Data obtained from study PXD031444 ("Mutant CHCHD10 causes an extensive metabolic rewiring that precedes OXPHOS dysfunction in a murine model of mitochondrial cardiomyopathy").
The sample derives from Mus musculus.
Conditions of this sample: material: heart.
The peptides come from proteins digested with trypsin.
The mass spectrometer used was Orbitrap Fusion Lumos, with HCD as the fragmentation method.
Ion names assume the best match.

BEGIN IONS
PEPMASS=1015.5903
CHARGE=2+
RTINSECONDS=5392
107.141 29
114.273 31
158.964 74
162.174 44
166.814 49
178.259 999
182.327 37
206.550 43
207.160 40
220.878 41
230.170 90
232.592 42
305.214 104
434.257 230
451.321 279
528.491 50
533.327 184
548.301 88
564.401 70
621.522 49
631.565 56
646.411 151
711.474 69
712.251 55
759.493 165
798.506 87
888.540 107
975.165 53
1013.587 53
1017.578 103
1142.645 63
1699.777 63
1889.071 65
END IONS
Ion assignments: y1 451.321, y2 564.401, y3 711.474, y4 798.506, y6 1013.587, y7 1142.645, b1 434.257, b2 533.327, b3 646.411, b4 759.493, b5 888.540, b6 1017.578, cleaved tag 305.214
Peptide: [TMTpro]-EVLLEETNSFLK[TMTpro]
Match probability: 99%
Mods: a TMTpro tag on the N-terminus and a TMTpro tag on K12
Monoisotopic mass: 2029.1593 Da
Explained intensity: 45%
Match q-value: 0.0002
Protein: Myocardial zonula adherens protein (Myzap, Q3UIJ9)
Organism: Mus musculus